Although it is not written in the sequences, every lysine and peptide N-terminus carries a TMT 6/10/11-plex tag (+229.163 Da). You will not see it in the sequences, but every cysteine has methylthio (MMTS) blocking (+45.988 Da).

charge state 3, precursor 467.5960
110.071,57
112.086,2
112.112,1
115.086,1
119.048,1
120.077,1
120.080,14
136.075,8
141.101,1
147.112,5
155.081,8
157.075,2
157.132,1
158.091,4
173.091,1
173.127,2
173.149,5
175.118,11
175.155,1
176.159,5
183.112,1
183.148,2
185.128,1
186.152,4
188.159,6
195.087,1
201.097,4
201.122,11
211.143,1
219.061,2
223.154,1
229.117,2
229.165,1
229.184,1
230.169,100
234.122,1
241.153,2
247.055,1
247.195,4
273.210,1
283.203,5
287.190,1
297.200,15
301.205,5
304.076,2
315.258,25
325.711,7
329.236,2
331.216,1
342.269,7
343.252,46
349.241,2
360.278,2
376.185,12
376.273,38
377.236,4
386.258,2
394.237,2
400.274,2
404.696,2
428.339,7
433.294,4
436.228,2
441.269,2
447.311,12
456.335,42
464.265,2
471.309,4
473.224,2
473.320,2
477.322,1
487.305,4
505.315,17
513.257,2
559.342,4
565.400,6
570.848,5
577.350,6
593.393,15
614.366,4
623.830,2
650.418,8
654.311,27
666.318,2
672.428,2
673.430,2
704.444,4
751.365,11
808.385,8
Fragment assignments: 376.273 -> y1; 505.315 -> y2; 654.311 -> y3; 751.365 -> y4; 376.185 -> y4++; 808.385 -> y5; 404.696 -> y5++; 473.224 -> y6++; 343.252 -> b1; 456.335 -> b2; 593.393 -> b3; 297.200 -> b3++; 650.418 -> b4; 325.711 -> b4++; 513.257 -> b7++; 487.305 -> y2-H2O; 315.258 -> a1; 428.339 -> a2; 565.400 -> a3; 155.081 -> int(GP); 195.087 -> int(HG); 219.061 -> int(PC-CO); 247.055 -> int(PC); 304.076 -> int(GPC); 110.071 -> H immonium; 230.169 -> tag ion
Likeliest peptide: ILHGPCEK (prob. 99%)
Modifications: only the fixed ones
Formula: C56[13C]8H107N13[15N]2O15S2
Calculated monoisotopic mass: 1399.7722 Da
Explained intensity: 70%
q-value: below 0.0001

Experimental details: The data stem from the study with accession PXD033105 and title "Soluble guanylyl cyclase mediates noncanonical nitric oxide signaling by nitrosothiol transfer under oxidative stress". Organisms in this study: Mus musculus and Rattus norvegicus. The digesting enzyme was trypsin. Mass spectrometer used: Q Exactive HF.